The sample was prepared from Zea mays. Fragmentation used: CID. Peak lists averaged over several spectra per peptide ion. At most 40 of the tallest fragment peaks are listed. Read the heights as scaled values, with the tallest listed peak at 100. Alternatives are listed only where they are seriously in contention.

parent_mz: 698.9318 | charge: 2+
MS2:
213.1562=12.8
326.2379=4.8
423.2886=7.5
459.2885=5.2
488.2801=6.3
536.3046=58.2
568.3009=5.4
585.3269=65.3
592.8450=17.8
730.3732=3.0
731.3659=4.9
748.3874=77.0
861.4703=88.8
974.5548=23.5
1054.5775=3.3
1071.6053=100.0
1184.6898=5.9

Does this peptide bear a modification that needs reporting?
No, there is none to report.

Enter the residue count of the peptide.
A total of 12 residues.

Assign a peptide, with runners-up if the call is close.
VLLPIIYPALER - 0.99

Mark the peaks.
ion	m/z
b2	213.1562
b3	326.2379
b4	423.2886
y4	488.2801
y9^2	536.3046
y5-17	568.3009
y5	585.3269
y10^2	592.8450
y6-18	730.3732
y6-17	731.3659
y6	748.3874
y7	861.4703
y8	974.5548
y9-17	1054.5775
y9	1071.6053
y10	1184.6898

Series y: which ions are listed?
y4, y5, y6, y7, y8, y9 and y10.

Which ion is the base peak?
Peak at m/z 1071.6053, assigned y9: the last 9 residues (PIIYPALER), charge 1+.